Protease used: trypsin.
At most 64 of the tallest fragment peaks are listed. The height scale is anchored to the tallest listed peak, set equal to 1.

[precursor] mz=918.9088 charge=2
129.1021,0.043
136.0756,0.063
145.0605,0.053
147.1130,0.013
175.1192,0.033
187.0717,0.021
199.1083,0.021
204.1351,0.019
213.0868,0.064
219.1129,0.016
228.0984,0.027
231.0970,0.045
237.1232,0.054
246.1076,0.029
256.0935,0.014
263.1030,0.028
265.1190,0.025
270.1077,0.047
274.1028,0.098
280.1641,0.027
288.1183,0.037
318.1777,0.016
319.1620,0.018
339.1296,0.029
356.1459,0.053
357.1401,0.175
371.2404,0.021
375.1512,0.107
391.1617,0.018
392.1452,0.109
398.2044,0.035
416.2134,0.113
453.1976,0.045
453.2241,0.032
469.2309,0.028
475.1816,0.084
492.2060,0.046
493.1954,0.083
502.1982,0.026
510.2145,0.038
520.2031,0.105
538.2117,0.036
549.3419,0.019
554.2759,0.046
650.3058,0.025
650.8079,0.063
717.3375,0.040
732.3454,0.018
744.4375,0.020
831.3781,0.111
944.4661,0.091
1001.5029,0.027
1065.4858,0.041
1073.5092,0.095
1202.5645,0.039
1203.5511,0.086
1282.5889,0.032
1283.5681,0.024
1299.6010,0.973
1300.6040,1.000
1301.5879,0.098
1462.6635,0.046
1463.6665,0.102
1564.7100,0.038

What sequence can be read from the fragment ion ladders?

The 2+ precursor at m/z 918.9088 corresponds to a neutral mass of 1835.803 Da.

y series from the C-terminal end, starting value H2O + H+ (19.018):
y1 175.1192: +156.1014 = R
y3 453.2241: +278.1049 = maybe D + Y, or F + M; order not shown
y4 554.2759: +101.0518 = T
y5 717.3375: +163.0616 = Y
y6 831.3781: +114.0406 = N
y7 944.4661: +113.0880 = L/I
y8 1073.5092: +129.0431 = E
y10 1299.6010: +226.0918 = maybe E + P; order not shown
y11 1462.6635: +163.0625 = Y
MH+ minus the last y ion: 374.15 = residues not identified by this step

b ions read from the N-terminal end; the starting point is a proton (1.007):
b2 145.0605: +144.0532 = maybe G + S; order not shown
b3 274.1028: +129.0423 = E
b4 375.1512: +101.0484 = T
b5 538.2117: +163.0605 = Y

Together the steps give [gap 144.0532]ETY[gap 226.0918]ELNYT[gap 278.1049]R, with each open stretch written as its mass. L is written for L/I.

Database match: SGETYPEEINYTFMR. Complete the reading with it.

SG accounts for the 144.0532 gap (calc. 144.053).
PE accounts for the 226.0918 gap (calc. 226.095).
FM accounts for the 278.1049 gap (calc. 278.109).
Total: 1835.804 Da calculated, 1835.803 Da from the precursor.

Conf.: secure
What each peak is: 136.0756: imm. Y; 145.0605: b2; 175.1192: y1; 187.0717: GE internal; 213.0868: ET-H2O internal; 231.0970: ET internal; 237.1232: TY-CO internal; 246.1076: a3; 256.0935: b3-H2O; 265.1190: TY internal; 270.1077: GET-H2O internal; 274.1028: b3; 288.1183: GET internal; 356.1459: PEE internal; 357.1401: b4-H2O; 375.1512: b4; 453.2241: y3; 469.2309: PEEI internal; 520.2031: b5-H2O; 538.2117: b5; 554.2759: y4; 650.3058: y10++; 717.3375: y5; 831.3781: y6; 944.4661: y7; 1073.5092: y8; 1282.5889: y10-NH3; 1299.6010: y10; 1300.6040: y10 isotope; 1462.6635: y11